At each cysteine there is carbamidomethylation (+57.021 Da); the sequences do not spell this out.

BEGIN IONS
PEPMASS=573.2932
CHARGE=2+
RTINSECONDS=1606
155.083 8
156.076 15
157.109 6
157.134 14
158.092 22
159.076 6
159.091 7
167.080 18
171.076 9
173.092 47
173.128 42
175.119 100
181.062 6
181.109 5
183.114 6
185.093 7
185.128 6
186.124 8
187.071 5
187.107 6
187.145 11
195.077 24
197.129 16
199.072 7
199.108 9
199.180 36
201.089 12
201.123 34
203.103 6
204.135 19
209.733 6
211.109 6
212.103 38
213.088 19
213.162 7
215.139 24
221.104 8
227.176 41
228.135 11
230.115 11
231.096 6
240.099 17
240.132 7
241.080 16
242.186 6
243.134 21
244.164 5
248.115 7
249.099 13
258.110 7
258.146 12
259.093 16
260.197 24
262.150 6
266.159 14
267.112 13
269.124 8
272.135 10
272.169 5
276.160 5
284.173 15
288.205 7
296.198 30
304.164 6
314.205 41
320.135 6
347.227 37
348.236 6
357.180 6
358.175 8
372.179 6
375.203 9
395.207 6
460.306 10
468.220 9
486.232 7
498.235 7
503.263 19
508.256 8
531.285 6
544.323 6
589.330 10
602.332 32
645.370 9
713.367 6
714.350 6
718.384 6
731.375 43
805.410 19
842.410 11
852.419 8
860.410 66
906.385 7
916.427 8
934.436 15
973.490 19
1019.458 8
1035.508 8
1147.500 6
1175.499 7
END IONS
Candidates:
1. TAIEEVQAER - 0.99
Calculated mass: 1144.5724 Da
Precursor mass error: -0.5 ppm
Bonds covered: 8 of 9
Source protein: Prolyl 3-hydroxylase 1 (P3H1, Q32P28)
Position in protein: 570-579
Protein's organism: Homo sapiens
Precursor neutral mass: 1144.572 Da
Fragment ions:
ion	m/z
y1	175.119
y7	860.410
b2	173.092
y6	731.375
y5	602.332
y1-NH3	158.092
y4	503.263
y8	973.490
b8	842.410
y3	375.203
y3-NH3	358.175
b2-H2O	155.083
y4-NH3	486.232
y6-NH3	714.350
y1-H2O	157.109
y6-H2O++	357.180
y2	304.164
int(IEE)	372.179
y6-H2O	713.367

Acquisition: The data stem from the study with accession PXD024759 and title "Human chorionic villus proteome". The sample originates from Homo sapiens. Human chorionic villus samples from elective and missed abortions were used to compare protein solubilization methods for proteomics. Extracts in 2% SDS, 4% SDS or urea-thiourea were processed by 1DE-gel concentration with in-gel digestion or by in-solution digestion. Protease: trypsin. Source instrument: Q Exactive.